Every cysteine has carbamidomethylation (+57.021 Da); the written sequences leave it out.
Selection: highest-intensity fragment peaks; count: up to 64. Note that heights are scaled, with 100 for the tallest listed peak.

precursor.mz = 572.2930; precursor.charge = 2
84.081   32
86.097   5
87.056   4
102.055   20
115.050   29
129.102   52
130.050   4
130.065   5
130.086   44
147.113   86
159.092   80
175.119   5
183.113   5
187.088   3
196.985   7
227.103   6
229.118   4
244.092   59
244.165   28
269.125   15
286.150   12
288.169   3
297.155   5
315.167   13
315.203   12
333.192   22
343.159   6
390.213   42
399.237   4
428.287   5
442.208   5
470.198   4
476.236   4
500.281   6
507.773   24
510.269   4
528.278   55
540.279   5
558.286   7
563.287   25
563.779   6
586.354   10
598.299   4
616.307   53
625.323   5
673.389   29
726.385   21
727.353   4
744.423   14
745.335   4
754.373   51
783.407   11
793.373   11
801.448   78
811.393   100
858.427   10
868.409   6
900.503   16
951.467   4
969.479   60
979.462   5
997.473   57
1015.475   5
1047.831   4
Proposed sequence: ERLEPEGWK, 99%
Mods: none
Elemental formula: C51H78N14O16
Mass error: -0.5 ppm
Intensity explained: 67%
Bonds covered: 8 of 8
Species: Sordaria macrospora
Observed mass: 1142.571 Da
Annotated peaks: immonium K-NH3 (84.081); immonium L/I (86.097); a1 (102.055); y1-H2O (129.102); y1-NH3 (130.086); y1 (147.113); immonium W (159.092); EP internal (227.103); b2-NH3 (269.125); b2 (286.150); y2 (333.192); y3 (390.213); b3 (399.237); a4 (500.281); y8 2+ (507.773); b4-H2O (510.269); b4 (528.278); precursor-H2O 2+ (563.287); precursor-NH3 2+ (563.779); y5-H2O (598.299); y5 (616.307); b5 (625.323); b6 (754.373); b7 (811.393); y7 (858.427); a8 (969.479); b8-H2O (979.462); b8 (997.473)

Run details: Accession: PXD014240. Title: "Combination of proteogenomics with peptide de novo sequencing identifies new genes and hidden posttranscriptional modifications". Sample origin: Sordaria macrospora. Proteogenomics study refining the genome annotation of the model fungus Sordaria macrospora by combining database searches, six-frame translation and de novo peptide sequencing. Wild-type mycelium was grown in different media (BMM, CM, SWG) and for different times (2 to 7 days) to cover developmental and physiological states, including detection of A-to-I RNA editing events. Conditions of this sample: strain: R19027 (wild type); genotype: wild type; genome: PRJNA391581; material: mycelium; time: 7 days; medium: BMM liquid medium; method: trypsin digestion, pH 8. Protease for the digest: trypsin.